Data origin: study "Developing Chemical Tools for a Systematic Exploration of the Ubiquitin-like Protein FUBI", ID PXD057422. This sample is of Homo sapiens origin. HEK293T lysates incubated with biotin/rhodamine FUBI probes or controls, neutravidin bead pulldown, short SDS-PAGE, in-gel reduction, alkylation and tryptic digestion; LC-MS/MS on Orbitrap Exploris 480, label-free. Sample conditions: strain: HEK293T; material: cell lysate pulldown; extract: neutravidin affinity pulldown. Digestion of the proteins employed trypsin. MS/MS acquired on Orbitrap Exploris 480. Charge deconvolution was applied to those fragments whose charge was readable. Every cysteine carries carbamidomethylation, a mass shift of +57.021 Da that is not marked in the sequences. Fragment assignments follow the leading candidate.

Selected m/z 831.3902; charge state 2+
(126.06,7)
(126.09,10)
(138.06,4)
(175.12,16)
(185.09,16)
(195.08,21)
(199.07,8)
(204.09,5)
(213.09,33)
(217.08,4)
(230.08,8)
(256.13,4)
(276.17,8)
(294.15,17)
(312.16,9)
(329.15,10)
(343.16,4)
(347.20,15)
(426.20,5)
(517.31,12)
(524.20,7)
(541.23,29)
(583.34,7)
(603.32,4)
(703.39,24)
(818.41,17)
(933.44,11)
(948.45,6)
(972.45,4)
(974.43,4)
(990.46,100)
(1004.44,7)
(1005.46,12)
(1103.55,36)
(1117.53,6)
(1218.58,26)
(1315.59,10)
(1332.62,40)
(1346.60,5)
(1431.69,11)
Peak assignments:
- y(1), 175.12
- b(4), 343.16
- y(8), 948.45
- b(12), 1315.59
Likeliest peptide: IGGDQGWWKGETN[Deamidated]GR, probability 45%; alternatively DPVMQEGTAPPEFSR picked at isotope +1, probability 10%
Observed mass: 1660.766 Da